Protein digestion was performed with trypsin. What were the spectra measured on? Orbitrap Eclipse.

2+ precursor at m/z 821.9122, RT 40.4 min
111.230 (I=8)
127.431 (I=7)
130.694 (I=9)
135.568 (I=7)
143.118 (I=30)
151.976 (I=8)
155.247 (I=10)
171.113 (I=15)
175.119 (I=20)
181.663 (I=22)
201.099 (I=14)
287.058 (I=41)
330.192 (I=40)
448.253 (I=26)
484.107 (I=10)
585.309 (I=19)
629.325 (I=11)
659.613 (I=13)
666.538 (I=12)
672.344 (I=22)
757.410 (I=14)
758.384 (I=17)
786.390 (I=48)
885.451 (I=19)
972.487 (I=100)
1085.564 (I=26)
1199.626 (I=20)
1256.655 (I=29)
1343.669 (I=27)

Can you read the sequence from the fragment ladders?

With a charge of 2+, the precursor at m/z 821.9122 amounts to 1641.810 Da as a neutral molecule.

y-ion series, C-terminus onward, starting at 19.018 (water plus a proton):
y1 175.119: +156.101 = R
y ion 448.253: +273.134 = a gap that fits C(+57.02) + L/I (order open)
y ion 585.309: +137.056 = H
y ion 672.344: +87.035 = S
y ion 786.390: +114.046 = N
y ion 885.451: +99.061 = V
y ion 972.487: +87.036 = S
y ion 1085.564: +113.077 = L/I
y ion 1199.626: +114.062 = N
y ion 1256.655: +57.029 = G
y ion 1343.669: +87.014 = S
MH+ - last y ion: 299.15 = a gap that fits L/I + W (order open)

So far the sequence reads [gap 299.15]SGNLSVNSH[gap 273.134]R, with masses in place of the unread parts. Read L as L or I.

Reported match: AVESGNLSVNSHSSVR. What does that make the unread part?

- AVE: calculated 299.148, observed 299.15
- SSV: calculated 273.132, observed 273.134
The peptide's calculated mass is 1641.807 Da.

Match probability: 99%
Ion assignments: y1 = 175.12 | y4 = 448.25 | y5 = 585.31 | y6 = 672.34 | y7 = 786.39 | y8 = 885.45 | y9 = 972.49 | y10 = 1085.56 | y11 = 1199.63 | y12 = 1256.66 | y13 = 1343.67 | b2 = 171.11 | a2 = 143.12